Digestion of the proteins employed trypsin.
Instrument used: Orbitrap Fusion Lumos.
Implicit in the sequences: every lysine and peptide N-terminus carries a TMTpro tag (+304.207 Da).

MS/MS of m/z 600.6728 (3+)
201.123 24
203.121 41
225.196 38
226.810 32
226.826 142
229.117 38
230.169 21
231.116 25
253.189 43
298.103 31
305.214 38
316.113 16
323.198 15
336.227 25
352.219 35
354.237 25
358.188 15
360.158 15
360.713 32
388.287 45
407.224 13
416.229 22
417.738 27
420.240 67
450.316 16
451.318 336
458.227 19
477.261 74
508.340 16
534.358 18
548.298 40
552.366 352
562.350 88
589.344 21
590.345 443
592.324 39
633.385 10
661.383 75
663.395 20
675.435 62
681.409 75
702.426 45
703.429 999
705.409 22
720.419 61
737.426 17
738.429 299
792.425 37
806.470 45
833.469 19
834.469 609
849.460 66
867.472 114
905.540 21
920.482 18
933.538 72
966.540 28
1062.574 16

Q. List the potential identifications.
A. N[Deamidated]GLLMVEGETK
Probability correct: 0.99

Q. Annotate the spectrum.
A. int VE-CO (201.123), int MV-CO (203.121), int VE (229.117), int MV (231.116), int EGE-H2O (298.103), whole tag (305.214), int EGE (316.113), int MVE (360.158), y4-H2O²⁺ (360.713), b1 (420.240), y1 (451.318), b2 (477.261), y2-H2O (534.358), y2 (552.366), a3 (562.350), b3 (590.345), y3-H2O (663.395), a4 (675.435), y3 (681.409), b4 (703.429), y4-H2O (720.419), y4 (738.429), a5 (806.470), b5 (834.469), y5-H2O (849.460), y5 (867.472), a6 (905.540), b6 (933.538), y6 (966.540), b7 (1062.574)

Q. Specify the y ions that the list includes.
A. y1, y2, y3, y4, y5 and y6.

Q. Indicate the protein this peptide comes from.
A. Polyribonucleotide nucleotidyltransferase (pnp, Q6MMS2), residues 181 to 191.

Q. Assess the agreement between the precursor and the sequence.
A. Calculated m/z 600.6738 implies an error of -1.7 ppm.